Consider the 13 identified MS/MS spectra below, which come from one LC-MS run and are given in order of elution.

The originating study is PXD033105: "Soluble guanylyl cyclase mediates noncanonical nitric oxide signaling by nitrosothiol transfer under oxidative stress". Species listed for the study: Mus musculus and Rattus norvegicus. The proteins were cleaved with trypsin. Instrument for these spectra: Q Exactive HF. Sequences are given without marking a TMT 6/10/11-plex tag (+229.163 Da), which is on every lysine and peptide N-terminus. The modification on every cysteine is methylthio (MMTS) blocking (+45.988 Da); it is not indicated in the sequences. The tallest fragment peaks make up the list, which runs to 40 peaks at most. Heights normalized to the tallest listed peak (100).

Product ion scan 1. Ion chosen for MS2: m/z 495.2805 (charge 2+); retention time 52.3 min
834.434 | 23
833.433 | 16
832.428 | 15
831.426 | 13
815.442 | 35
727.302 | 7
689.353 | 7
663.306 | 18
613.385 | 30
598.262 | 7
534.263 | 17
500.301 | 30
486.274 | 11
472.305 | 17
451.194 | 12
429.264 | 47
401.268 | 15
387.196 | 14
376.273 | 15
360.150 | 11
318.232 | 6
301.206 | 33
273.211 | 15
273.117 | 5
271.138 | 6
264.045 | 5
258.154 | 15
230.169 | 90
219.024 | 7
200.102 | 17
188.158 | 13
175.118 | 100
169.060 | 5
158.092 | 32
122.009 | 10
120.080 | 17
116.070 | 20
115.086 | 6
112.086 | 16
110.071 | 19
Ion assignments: 112.086 -> immonium R-NH3; 158.092 -> y1-NH3; 175.118 -> y1; 200.102 -> int. QA; 230.169 -> intact tag; 273.117 -> y2-NH3; 273.211 -> a1; 301.206 -> b1; 360.150 -> y3-NH3; 401.268 -> a2; 429.264 -> b2; 472.305 -> a3; 486.274 -> precursor-H2O^2; 500.301 -> b3; 613.385 -> b4; 689.353 -> y6; 815.442 -> b6
What it could be: {"AQALSDR": "95%"}
Modifications: only the fixed ones | Intensity explained: 64% | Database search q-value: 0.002 | Residues whose order the peaks leave open: S5-D6

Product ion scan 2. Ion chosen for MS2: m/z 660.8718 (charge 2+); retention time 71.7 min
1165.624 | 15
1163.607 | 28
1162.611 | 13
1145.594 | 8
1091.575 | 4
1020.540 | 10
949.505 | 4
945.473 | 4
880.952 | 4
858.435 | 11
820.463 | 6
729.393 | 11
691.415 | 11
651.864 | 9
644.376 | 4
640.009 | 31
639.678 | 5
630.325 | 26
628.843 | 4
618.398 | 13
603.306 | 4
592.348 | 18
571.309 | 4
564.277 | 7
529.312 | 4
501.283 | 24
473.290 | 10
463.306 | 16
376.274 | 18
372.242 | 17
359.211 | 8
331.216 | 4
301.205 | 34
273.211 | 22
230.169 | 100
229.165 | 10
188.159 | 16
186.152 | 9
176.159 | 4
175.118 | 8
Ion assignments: 230.169 -> intact tag; 273.211 -> a1; 301.205 -> b1; 372.242 -> b2; 376.274 -> y1; 463.306 -> y2; 473.290 -> a3; 501.283 -> b3; 592.348 -> y3; 630.325 -> b4; 651.864 -> precursor-H2O^2; 691.415 -> y4; 729.393 -> b5; 820.463 -> y5; 858.435 -> b6; 945.473 -> b7; 949.505 -> y6; 1020.540 -> y7
What it could be: {"AAEEVESK": "99%"}
Modifications: only the fixed ones | Intensity explained: 63% | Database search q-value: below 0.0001 | Residues whose order the peaks leave open: none

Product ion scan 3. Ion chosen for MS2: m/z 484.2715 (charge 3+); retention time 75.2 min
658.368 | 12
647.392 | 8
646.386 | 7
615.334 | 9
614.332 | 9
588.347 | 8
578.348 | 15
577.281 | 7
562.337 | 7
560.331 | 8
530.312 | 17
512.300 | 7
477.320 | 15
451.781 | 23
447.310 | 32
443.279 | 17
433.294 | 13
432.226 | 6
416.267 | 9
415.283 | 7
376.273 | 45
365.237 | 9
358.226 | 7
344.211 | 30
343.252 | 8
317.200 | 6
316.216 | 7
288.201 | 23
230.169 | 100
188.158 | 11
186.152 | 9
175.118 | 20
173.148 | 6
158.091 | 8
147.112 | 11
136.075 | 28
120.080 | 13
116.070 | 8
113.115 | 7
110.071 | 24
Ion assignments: 230.169 -> intact tag; 316.216 -> a1; 344.211 -> b1; 376.273 -> y1; 415.283 -> a2; 443.279 -> b2; 447.310 -> y2; 512.300 -> b3-H2O; 530.312 -> b3; 578.348 -> y3; 658.368 -> b4
What it could be: {"NVSQSQMAK": "99%"}
Modifications: only the fixed ones | Intensity explained: 47% | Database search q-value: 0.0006 | Residues whose order the peaks leave open: S5-Q6

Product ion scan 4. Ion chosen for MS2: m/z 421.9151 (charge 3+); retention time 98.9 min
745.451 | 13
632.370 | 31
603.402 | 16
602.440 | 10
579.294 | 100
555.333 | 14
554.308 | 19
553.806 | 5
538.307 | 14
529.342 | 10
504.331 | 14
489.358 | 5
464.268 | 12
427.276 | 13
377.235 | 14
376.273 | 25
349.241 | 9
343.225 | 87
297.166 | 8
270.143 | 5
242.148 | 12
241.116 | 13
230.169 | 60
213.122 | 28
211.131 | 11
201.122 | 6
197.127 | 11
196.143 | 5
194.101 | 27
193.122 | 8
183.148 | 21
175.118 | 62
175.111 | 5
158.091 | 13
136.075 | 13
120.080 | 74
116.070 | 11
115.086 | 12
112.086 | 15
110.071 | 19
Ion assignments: 112.086 -> immonium R-NH3; 120.080 -> immonium F; 158.091 -> y1-NH3; 175.118 -> y1; 230.169 -> intact tag; 242.148 -> int. IQ; 343.225 -> y5^2; 349.241 -> a1; 377.235 -> b1; 427.276 -> y3-NH3; 464.268 -> b2; 555.333 -> y4-NH3; 579.294 -> b3; 632.370 -> precursor^2
What it could be: {"FSDIQIRR": "95%"}
Modifications: only the fixed ones | Intensity explained: 61% | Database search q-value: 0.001 | Residues whose order the peaks leave open: I4-R7

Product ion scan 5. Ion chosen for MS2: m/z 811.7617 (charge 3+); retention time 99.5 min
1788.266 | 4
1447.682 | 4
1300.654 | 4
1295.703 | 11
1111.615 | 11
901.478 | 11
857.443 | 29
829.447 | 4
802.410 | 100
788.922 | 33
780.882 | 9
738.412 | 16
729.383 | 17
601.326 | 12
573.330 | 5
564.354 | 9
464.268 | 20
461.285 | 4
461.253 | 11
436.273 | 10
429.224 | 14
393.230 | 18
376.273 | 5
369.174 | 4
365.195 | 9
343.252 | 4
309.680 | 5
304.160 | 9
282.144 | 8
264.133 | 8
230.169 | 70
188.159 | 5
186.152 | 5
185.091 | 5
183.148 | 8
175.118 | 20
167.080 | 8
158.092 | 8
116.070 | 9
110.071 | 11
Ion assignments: 110.071 -> immonium H; 167.080 -> int. PS-H2O; 185.091 -> int. PS; 230.169 -> intact tag; 264.133 -> int. PPS-H2O; 282.144 -> int. PPS; 365.195 -> b4^2; 369.174 -> int. PSPS; 376.273 -> y1; 393.230 -> b1; 429.224 -> b5^2; 436.273 -> a2; 464.268 -> b2; 564.354 -> y3; 573.330 -> a3; 601.326 -> b3; 729.383 -> b4; 738.412 -> y5; 788.922 -> y13^2; 829.447 -> a5; 857.443 -> b5; 901.478 -> y6; 1111.615 -> y8; 1295.703 -> y10
What it could be: {"YAHQQPPSPSPIYSSSTK": "99%"}
Modifications: only the fixed ones | Intensity explained: 62% | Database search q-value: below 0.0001 | Residues whose order the peaks leave open: P6-S8, P9-S10, P11-I12, S16-T17

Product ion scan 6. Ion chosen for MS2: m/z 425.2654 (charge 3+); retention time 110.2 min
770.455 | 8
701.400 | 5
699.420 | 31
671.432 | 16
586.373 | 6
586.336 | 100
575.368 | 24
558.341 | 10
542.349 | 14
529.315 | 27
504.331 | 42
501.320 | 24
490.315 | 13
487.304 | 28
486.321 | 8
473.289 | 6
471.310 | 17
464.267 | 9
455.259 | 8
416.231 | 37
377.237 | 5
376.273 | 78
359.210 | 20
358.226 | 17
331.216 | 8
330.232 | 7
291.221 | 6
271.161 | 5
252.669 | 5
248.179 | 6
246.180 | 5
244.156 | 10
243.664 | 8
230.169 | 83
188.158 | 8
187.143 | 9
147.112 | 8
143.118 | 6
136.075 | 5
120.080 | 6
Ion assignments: 230.169 -> intact tag; 244.156 -> y2-NH3^2; 252.669 -> y2^2; 331.216 -> a1; 359.210 -> b1; 376.273 -> y1; 416.231 -> b2; 486.321 -> y2-H2O; 487.304 -> y2-NH3; 501.320 -> a3; 504.331 -> y2; 529.315 -> b3; 558.341 -> y3-NH3; 575.368 -> y3; 586.336 -> b4; 699.420 -> b5; 770.455 -> b6
What it could be: {"EGLGLAQK": "99%"}
Modifications: only the fixed ones | Intensity explained: 73% | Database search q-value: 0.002 | Residues whose order the peaks leave open: none

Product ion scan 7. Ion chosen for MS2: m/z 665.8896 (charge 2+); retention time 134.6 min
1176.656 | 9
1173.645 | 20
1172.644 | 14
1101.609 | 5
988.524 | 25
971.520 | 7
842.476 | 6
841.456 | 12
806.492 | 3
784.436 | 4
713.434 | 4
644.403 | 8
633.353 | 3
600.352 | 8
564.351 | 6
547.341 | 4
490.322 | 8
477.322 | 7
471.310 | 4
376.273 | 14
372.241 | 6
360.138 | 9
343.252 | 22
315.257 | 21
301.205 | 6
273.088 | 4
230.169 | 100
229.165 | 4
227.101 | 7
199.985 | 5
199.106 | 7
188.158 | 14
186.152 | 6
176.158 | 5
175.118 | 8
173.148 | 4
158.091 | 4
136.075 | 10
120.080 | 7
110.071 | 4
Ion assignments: 120.080 -> immonium F; 136.075 -> immonium Y; 230.169 -> intact tag; 315.257 -> a1; 343.252 -> b1; 376.273 -> y1; 477.322 -> y2; 490.322 -> b2; 547.341 -> b3; 564.351 -> y3; 784.436 -> y5; 841.456 -> y6; 988.524 -> y7
What it could be: {"IFGGYSTK": "99%"}
Modifications: only the fixed ones | Intensity explained: 56% | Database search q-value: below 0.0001 | Residues whose order the peaks leave open: G4-Y5

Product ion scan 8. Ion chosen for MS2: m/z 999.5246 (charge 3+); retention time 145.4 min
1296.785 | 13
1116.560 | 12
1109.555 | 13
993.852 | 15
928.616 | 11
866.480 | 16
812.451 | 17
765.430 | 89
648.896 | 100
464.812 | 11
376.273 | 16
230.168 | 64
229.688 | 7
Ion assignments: 230.168 -> intact tag; 376.273 -> y1; 464.812 -> b4^2; 648.896 -> b8^2; 765.430 -> y4; 812.451 -> b11^2; 866.480 -> y5; 928.616 -> b4; 993.852 -> precursor-NH3^3; 1109.555 -> y7; 1116.560 -> b16^2; 1296.785 -> b8
What it could be: {"VKIEPGVDPDDTYNETPYEK": "90%"}
Modifications: only the fixed ones | Intensity explained: 98% | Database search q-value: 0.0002 | Residues whose order the peaks leave open: V1-E4, P5-D8, P9-D11, T12-Y13, N14-E15, P17-E19

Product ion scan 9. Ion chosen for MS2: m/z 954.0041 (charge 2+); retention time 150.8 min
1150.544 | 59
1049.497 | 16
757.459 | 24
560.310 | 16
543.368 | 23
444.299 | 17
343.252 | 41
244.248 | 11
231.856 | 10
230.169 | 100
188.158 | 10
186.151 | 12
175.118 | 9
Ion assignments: 175.118 -> y1; 230.169 -> intact tag; 343.252 -> b1; 444.299 -> b2; 543.368 -> b3; 560.310 -> y5; 757.459 -> b5; 1049.497 -> y10; 1150.544 -> y11
What it could be: {"LTVVDTPGYGDAINSR": "90%"}
Modifications: only the fixed ones | Intensity explained: 88% | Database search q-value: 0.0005 | Residues whose order the peaks leave open: V4-D5, P7-D11, A12-S15

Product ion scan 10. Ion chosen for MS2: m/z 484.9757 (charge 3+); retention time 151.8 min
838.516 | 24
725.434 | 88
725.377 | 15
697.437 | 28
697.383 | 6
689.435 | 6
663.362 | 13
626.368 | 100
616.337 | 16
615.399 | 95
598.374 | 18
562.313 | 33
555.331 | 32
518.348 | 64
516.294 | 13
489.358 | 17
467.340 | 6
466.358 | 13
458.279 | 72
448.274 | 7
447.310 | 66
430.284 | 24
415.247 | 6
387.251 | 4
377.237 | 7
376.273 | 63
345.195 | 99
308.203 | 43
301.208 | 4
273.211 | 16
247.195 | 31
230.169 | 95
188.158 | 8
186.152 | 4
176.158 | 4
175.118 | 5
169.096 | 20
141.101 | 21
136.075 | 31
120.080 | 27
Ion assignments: 141.101 -> int. PA-CO; 169.096 -> int. PA; 230.169 -> intact tag; 308.203 -> y4^2; 345.195 -> b1; 376.273 -> y1; 430.284 -> a2; 447.310 -> y2; 458.279 -> b2; 518.348 -> y3; 555.331 -> b3; 598.374 -> y4-NH3; 615.399 -> y4; 626.368 -> b4; 697.437 -> a5; 725.434 -> b5; 838.516 -> b6
What it could be: {"DIPAVLPAAK": "99%"}
Modifications: only the fixed ones | Intensity explained: 76% | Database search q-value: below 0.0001 | Residues whose order the peaks leave open: none

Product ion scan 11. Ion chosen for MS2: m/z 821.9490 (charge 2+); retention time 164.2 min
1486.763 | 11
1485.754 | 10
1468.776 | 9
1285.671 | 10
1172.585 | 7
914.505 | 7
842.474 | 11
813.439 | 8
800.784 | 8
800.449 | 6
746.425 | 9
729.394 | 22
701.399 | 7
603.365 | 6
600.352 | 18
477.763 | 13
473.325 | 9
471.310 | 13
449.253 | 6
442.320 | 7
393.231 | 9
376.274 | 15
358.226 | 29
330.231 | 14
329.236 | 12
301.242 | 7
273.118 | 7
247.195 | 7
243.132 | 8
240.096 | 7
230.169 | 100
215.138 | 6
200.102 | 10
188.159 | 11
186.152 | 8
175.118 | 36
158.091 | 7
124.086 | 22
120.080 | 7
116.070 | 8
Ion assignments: 158.091 -> y1-NH3; 175.118 -> y1; 230.169 -> intact tag; 273.118 -> y2-NH3; 330.231 -> a1; 358.226 -> b1; 471.310 -> b2; 600.352 -> b3; 701.399 -> a4; 729.394 -> b4; 813.439 -> precursor-NH3^2; 842.474 -> b5; 914.505 -> y8; 1172.585 -> y10; 1285.671 -> y11; 1468.776 -> b11
What it could be: {"QLEELAQQAIDR": "99%"}
Modifications: only the fixed ones | Intensity explained: 58% | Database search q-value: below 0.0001 | Residues whose order the peaks leave open: A6-D11

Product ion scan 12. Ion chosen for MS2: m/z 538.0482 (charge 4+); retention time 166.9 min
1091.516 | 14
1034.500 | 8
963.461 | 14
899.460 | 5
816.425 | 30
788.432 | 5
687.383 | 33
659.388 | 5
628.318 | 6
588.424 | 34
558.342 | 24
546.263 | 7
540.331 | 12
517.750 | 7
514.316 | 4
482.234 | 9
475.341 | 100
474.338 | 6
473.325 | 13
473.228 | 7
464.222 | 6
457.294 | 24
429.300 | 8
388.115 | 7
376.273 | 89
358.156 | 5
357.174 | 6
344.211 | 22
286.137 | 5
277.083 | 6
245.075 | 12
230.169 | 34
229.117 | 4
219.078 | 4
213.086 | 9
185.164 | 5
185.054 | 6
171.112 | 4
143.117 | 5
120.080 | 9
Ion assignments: 143.117 -> int. GL-CO; 171.112 -> int. GL; 219.078 -> int. M[+15.9949]A; 229.117 -> int. LD; 230.169 -> intact tag; 245.075 -> int. DE; 277.083 -> int. EM[+15.9949]; 286.137 -> int. GLD; 344.211 -> b1; 357.174 -> int. AGLD; 358.156 -> int. LDE; 376.273 -> y1; 429.300 -> a2; 457.294 -> b2; 475.341 -> y2; 540.331 -> b3-H2O; 558.342 -> b3; 588.424 -> y3; 659.388 -> a4; 687.383 -> b4; 788.432 -> a5; 816.425 -> b5; 899.460 -> b6-CH4SO; 963.461 -> b6; 1034.500 -> b7; 1091.516 -> b8
What it could be: {"NLTEEM[+15.9949]AGLDEIIVK": "99%"}
Modifications: oxidation on M6 | Intensity explained: 84% | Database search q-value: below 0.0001 | Residues whose order the peaks leave open: L9-I12

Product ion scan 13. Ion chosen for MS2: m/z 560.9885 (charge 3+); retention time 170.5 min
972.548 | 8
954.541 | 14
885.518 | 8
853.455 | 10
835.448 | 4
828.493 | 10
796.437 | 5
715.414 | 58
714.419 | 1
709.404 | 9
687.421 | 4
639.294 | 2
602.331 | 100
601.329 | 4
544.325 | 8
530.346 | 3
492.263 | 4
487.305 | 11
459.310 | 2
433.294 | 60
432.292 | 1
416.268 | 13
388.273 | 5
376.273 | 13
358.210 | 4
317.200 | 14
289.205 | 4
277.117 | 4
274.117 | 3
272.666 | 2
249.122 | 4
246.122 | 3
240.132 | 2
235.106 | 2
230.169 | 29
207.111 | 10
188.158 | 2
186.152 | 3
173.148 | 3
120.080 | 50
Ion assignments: 120.080 -> immonium F; 207.111 -> int. SF-CO; 230.169 -> intact tag; 235.106 -> int. SF; 249.122 -> int. FE-CO; 272.666 -> y3-H2O^2; 277.117 -> int. FE; 289.205 -> a1; 317.200 -> b1; 376.273 -> y1; 388.273 -> a2; 416.268 -> b2; 433.294 -> y2; 459.310 -> a3; 487.305 -> b3; 544.325 -> y3-H2O; 602.331 -> b4; 687.421 -> a5; 709.404 -> y4; 715.414 -> b5; 796.437 -> y5; 828.493 -> b6; 835.448 -> y6-H2O; 853.455 -> y6; 885.518 -> b7; 954.541 -> b8-H2O; 972.548 -> b8
What it could be: {"SVADLLGSFEGK": "99%"}
Modifications: only the fixed ones | Intensity explained: 93% | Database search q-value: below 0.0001 | Residues whose order the peaks leave open: F9-E10